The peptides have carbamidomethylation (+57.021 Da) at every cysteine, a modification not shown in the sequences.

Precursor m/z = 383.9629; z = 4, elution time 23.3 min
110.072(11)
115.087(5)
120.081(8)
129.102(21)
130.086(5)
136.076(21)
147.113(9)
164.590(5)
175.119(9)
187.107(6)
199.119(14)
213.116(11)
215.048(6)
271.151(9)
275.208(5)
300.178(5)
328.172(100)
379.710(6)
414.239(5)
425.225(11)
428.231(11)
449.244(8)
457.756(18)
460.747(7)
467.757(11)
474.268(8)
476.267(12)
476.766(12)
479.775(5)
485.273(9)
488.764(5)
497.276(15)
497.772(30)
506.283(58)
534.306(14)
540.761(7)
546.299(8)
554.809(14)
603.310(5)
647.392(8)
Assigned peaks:
175.119  y1
414.239  y6²⁺
457.756  y7²⁺
506.283  y8²⁺
554.809  y9²⁺
271.151  b2
328.172  b3
164.590  b3²⁺
425.225  b4
213.116  b4²⁺
449.244  y7-NH3²⁺
497.276  y8-H2O²⁺
497.772  y8-NH3²⁺
546.299  y9-NH3²⁺
300.178  a3
379.710  precursor-NH3⁴⁺
Sequence: NRGPPPSWGRRPR
Match confidence: very strong
PTMs: none
Formula: C66H105N27O16
Bond coverage: 7 of 12
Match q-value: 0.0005
Protein: Serine/arginine-rich splicing factor 3 (SRSF3, P84103)
Protein positions: 89-101
Species: Homo sapiens
Precursor neutral mass: 1531.822 Da

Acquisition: This one is from Homo sapiens. Conditions of this sample: material: healthy skin; clinical group: healthy volunteer. Enzyme used for proteolysis: trypsin. Which instrument and fragmentation? Q Exactive and HCD.